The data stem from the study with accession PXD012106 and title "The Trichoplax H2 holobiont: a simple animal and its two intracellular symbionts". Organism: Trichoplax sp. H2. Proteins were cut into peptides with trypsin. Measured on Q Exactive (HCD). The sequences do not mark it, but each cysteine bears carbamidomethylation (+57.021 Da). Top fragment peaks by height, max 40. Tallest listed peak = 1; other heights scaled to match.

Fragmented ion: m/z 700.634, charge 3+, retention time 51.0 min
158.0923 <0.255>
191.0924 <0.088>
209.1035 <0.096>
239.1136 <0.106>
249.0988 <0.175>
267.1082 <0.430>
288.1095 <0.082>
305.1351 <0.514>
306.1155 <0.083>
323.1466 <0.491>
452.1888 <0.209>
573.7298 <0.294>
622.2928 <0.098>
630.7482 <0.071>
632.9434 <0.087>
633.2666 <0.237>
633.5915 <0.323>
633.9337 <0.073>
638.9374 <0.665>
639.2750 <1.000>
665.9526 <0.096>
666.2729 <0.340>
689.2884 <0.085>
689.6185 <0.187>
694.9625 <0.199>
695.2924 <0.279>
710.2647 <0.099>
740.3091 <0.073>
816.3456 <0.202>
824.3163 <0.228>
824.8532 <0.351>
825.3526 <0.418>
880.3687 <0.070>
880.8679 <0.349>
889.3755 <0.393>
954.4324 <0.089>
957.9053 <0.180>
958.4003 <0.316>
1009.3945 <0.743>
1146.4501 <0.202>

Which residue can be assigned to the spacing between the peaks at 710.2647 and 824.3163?
Observed difference: 114.0516. Matching residue: asparagine (N). Residue mass: 114.0429.

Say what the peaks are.
710.2647 [y6], 824.3163 [y7], 1009.3945 [y9], 1146.4501 [y10], 573.7298 [y10++], 630.7482 [y11++], 666.2729 [y12++], 824.8532 [y15++], 889.3755 [y16++], 957.9053 [y17++], 638.9374 [y17+++], 323.1466 [b3], 452.1888 [b4], 622.2928 [b6], 954.4324 [b9], 267.1082 [y5-NH3++], 816.3456 [y15-NH3++], 880.3687 [y16-H2O++], 880.8679 [y16-NH3++], 305.1351 [b3-H2O], 306.1155 [b3-NH3], 158.0923 [a2], 694.9625 [parent-NH3+++], 209.1035 [int AH], 639.2750 [y17+++ 13C], 695.2924 [parent-NH3+++ 13C], 825.3526 [y15++ 13C], 958.4003 [y17++ 13C]

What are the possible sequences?
NAHEGLFANHGQNCCAGSR (99%)